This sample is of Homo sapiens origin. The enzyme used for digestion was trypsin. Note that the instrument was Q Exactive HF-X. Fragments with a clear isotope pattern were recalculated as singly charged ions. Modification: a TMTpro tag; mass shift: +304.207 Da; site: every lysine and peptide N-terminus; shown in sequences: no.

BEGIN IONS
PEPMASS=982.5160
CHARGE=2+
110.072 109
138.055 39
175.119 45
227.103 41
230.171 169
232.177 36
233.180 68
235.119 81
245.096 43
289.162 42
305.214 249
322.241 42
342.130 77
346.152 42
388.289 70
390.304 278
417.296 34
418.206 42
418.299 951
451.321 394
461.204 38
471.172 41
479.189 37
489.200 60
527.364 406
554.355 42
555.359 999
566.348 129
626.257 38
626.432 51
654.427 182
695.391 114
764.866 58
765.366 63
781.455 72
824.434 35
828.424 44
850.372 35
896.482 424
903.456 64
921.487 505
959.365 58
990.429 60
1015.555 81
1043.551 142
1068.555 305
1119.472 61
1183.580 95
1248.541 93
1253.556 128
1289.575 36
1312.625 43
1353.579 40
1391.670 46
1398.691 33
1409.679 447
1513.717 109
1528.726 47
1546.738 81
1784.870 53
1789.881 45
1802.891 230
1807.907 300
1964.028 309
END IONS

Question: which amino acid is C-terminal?
K, that is, lysine.

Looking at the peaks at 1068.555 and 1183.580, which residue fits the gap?
Peak-to-peak difference 115.025; matches aspartate (D), residue mass 115.027.

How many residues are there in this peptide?
The peptide is 11 residues long.

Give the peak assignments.
451.32 y1 +K | 566.35 y2 +D | 695.39 y3 +E | 824.43 y4 +E | 921.49 y5 +P | 1068.56 y6 +F | 1183.58 y7 +D | 1312.63 y8 +E | 1409.68 y9 +P | 1546.74 y10 +H | 418.30 b1 +L | 555.36 b2 +H | 781.46 b4 +PE | 896.48 b5 +D | 1043.55 b6 +F | 1398.69 b9 +PEE | 1513.72 b10 +D | 1391.67 y9-H2O | 1528.73 y10-H2O | 764.87 y10-H2O++ | 765.37 y10-NH3++ | 390.30 a1 | 527.36 a2 | 1015.56 a6 | 1964.03 parent | 227.10 internal PE | 235.12 internal HP | 342.13 internal PED | 471.17 internal PEED | 479.19 internal HPED | 489.20 internal PEDF | 110.07 immonium H | 305.21 cleaved tag

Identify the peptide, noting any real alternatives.
LHPEDFPEEDK
How sure: 99%
Other candidates: none close

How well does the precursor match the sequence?
A theoretical m/z of 982.5165 puts the error at -0.5 ppm.